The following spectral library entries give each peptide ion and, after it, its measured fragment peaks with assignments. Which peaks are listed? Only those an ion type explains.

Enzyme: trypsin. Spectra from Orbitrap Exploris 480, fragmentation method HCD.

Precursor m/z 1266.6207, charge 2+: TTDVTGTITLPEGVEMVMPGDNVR
155.082   7 [internal-PG], 318.132   8 [b3], 388.231   7 [y3], 417.197   6 [b4], 518.248   4 [b5], 657.331   56 [y6], 676.312   6 [b7], 771.390   13 [b8-H2O], 788.368   21 [y7], 872.439   16 [y16++],
887.456   4 [y8], 890.451   5 [b9], 985.521   10 [b10-H2O], 1003.537   5 [b10], 1018.496   10 [y9], 1147.537   9 [y10], 1303.614   9 [y12], 1529.712   100 [y14], 1642.812   9 [y15], 1743.843   20 [y16]
Estimated probability: 0.99

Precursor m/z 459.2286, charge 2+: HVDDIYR
110.071   89 [immonium H], 136.076   11 [immonium Y], 158.092   8 [y1-NH3], 175.119   28 [y1], 209.140   63 [a2], 237.135   30 [b2], 321.155   12 [y2-NH3], 330.129   3 [internal-VDD], 334.149   2 [b3-H2O], 338.182   43 [y2],
352.164   2 [b3], 450.222   4 [precursor-H2O++], 451.268   26 [y3], 467.188   12 [b4], 566.293   21 [y4], 580.272   7 [b5], 664.293   2 [y5-NH3], 681.321   100 [y5], 780.389   79 [y6]
Estimated probability: 0.99

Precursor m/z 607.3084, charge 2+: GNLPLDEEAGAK
129.102   11 [y1-H2O], 147.113   4 [y1], 155.045   7 [b2-NH3], 172.072   53 [b2], 183.149   8 [internal-LP-CO], 211.144   4 [internal-LP], 257.161   5 [a3], 275.171   3 [y3], 285.156   8 [b3], 326.171   3 [internal-PLD],
346.209   5 [y4], 465.233   65 [y9++], 475.255   4 [y5], 521.776   7 [y10++], 604.294   6 [y6], 655.292   3 [internal-PLDEEA], 719.321   22 [y7], 814.400   3 [y8-H2O], 832.406   24 [y8], 929.458   100 [y9],
1042.539   3 [y10]
Estimated probability: 0.99

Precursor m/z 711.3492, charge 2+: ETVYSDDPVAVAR
136.076   81 [immonium Y], 173.129   8 [internal-TV-CO], 175.119   16 [y1], 201.124   5 [internal-TV], 203.103   18 [a2], 213.087   71 [b2-H2O], 223.108   7 [internal-YS-CO], 231.098   36 [b2], 235.146   18 [internal-VY-CO], 246.157   29 [y2],
251.103   10 [internal-YS], 263.140   10 [internal-VY], 312.155   63 [b3-H2O], 330.167   25 [b3], 345.225   16 [y3], 416.263   17 [y4], 475.222   5 [b4-H2O], 481.159   11 [internal-YSDD], 612.389   100 [y6], 727.407   24 [y7],
842.438   35 [y8], 929.471   73 [y9], 1092.533   40 [y10]
Estimated probability: 0.99